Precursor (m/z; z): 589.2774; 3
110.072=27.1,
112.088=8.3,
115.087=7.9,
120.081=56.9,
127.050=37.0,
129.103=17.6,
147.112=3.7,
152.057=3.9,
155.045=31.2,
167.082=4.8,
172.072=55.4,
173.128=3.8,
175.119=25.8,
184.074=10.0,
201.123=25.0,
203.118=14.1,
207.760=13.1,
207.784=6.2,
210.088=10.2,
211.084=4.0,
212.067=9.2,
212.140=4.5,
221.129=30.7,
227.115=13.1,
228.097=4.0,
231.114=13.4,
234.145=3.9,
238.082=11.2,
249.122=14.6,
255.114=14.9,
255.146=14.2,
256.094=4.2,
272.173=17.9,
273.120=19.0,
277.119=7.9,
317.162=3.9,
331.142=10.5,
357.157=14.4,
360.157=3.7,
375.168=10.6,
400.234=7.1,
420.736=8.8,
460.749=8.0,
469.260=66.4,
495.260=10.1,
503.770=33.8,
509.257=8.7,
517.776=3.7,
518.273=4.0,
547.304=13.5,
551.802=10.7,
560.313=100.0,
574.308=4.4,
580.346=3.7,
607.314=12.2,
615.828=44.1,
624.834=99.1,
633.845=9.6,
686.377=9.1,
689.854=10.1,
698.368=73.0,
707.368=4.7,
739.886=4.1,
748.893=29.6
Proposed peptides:
#1 GNTFEIS(ph)PHRFQPR | almost certain
Modified residues: phosphorylation on S7
Formula: C75H113N24O24P
Error: +0.4 ppm
Explained intensity: 66%
Precursor neutral mass: 1764.810 Da
Residues the ladder does not order: G1-N2, F4-S7, H9-R10
Ions assigned:
- 175.119: y1
- 272.173: y2
- 400.234: y3
- 547.304: y4
- 420.736: y6^2+
- 469.260: y7^2+
- 172.072: b2
- 273.120: b3
- 255.146: y2-NH3
- 686.377: y5-NH3
- 460.749: y7-NH3^2+
- 503.770: y8-H3PO4^2+
- 560.313: y9-H3PO4^2+
- 624.834: y10-H3PO4^2+
- 698.368: y11-H3PO4^2+
- 748.893: y12-H3PO4^2+
- 155.045: b2-NH3
- 256.094: b3-NH3
- 221.129: internal TF-CO
- 231.114: internal TF-H2O
- 249.122: internal TF
- 277.119: internal FE
- 110.072: imm(H)
- 112.088: imm(R-NH3)
- 120.081: imm(F)

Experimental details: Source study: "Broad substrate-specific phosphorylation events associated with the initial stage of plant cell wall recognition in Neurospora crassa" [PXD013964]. Derived from Neurospora crassa. The sample: strain: FGSC 2489; genotype: wild type; medium: Vogel's salts, pre-grown on 2% sucrose; treatment: D-galacturonic acid + L-rhamnose; dose: 1 mM each; time: 2 minute; extract: IMAC phosphopeptide enrichment. The digesting enzyme was trypsin. MS/MS acquired on Q Exactive.